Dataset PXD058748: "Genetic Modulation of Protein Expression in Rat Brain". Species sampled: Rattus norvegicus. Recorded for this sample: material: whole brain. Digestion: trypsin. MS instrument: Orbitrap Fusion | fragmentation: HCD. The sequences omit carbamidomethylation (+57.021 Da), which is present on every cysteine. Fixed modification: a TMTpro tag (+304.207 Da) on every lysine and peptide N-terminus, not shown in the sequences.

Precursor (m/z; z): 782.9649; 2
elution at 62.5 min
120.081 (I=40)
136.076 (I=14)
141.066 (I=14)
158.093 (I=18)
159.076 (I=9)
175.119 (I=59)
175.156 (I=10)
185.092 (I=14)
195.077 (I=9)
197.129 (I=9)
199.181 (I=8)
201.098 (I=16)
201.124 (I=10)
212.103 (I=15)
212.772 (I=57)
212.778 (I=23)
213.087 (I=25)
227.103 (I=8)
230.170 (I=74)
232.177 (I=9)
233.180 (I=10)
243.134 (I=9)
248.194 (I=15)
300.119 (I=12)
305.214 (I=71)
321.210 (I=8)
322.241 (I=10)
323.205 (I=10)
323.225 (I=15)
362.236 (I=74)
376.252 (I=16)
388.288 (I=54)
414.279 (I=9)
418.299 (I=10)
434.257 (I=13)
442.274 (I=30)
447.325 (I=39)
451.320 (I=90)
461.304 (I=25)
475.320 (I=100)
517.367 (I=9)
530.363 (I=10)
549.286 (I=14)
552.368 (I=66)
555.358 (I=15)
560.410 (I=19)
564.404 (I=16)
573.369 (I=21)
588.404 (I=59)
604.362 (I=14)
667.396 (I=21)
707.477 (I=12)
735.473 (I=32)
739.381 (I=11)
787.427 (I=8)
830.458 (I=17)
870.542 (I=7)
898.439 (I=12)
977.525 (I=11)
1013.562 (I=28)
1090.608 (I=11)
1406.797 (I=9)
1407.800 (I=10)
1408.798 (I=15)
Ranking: {"GLIFYDTK": "99%"}
PTMs: only the fixed ones
Elemental formula: C62[13C]14H119N11[15N]4O19
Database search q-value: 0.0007
Peak identities: 120.08 imm. F; 136.08 imm. Y; 305.21 whole tag; 362.24 b1; 447.33 a2; 451.32 y1; 475.32 b2; 552.37 y2; 560.41 a3; 588.40 b3; 667.40 y3; 707.48 a4; 735.47 b4; 830.46 y4; 977.53 y5; 1013.56 b6; 1090.61 y6